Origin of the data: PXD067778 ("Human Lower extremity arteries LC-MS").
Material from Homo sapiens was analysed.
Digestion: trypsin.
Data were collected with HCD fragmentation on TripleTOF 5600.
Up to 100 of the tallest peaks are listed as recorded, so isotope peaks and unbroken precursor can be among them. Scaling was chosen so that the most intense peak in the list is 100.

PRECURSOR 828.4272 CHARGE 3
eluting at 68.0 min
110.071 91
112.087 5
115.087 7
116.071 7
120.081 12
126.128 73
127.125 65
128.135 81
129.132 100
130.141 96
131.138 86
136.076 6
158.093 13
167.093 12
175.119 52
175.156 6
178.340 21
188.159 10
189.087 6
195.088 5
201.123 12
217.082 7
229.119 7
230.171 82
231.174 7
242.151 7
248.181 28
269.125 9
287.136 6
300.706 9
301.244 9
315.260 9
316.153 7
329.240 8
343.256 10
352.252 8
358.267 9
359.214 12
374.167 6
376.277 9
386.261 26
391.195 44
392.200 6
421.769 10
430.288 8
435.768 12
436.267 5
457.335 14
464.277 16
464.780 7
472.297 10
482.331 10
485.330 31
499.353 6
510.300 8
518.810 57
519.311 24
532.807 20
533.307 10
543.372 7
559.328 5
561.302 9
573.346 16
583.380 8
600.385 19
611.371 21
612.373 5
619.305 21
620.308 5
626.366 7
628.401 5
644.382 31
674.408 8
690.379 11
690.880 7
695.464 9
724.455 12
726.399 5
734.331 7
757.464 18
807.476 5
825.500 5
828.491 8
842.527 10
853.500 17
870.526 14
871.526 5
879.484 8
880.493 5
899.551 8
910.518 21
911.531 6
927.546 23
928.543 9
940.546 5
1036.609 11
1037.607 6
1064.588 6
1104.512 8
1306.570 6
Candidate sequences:
  (tmt)-IRELEGHISDLQEDLDSER - 99%
Modifications: a TMT 6/10/11-plex tag on the N-terminus; Calculated mass: 2482.2502 Da; Explained intensity: 65%; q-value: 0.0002; Source protein: Myosin-11 (MYH11, P35749); Residues the ladder does not order: L4-E5, S9-D10, L11-E13, L15-D16, S17-E18
Peak identities: 110.071 is imm H, 112.087 is imm R-NH3, 126.128 is tag reporter, 127.125 is tag reporter, 128.135 is tag reporter, 129.132 is tag reporter, 130.141 is tag reporter, 131.138 is tag reporter, 158.093 is y1-NH3, 175.119 is y1, 230.171 is whole tag, 231.174 is whole tag 13C, 287.136 is y2-NH3, 315.260 is a1, 316.153 is ISD internal, 343.256 is b1, 374.167 is y3-NH3, 391.195 is y3, 392.200 is y3 13C, 435.768 is b5^2+, 436.267 is b5^2+ 13C, 464.277 is b6^2+, 464.780 is b6^2+ 13C, 482.331 is b2-NH3, 499.353 is b2, 532.807 is b7^2+, 533.307 is b7^2+ 13C, 611.371 is b3-NH3, 612.373 is b3-NH3 13C, 619.305 is y5, 620.308 is y5 13C, 628.401 is b3, 690.379 is b10^2+, 690.880 is b10^2+ 13C, 724.455 is b4-NH3, 734.331 is y6, 842.527 is a5, 853.500 is b5-NH3, 870.526 is b5, 871.526 is b5 13C, 899.551 is a6, 910.518 is b6-NH3, 927.546 is b6, 928.543 is b6 13C, 1104.512 is y9, 1306.570 is y11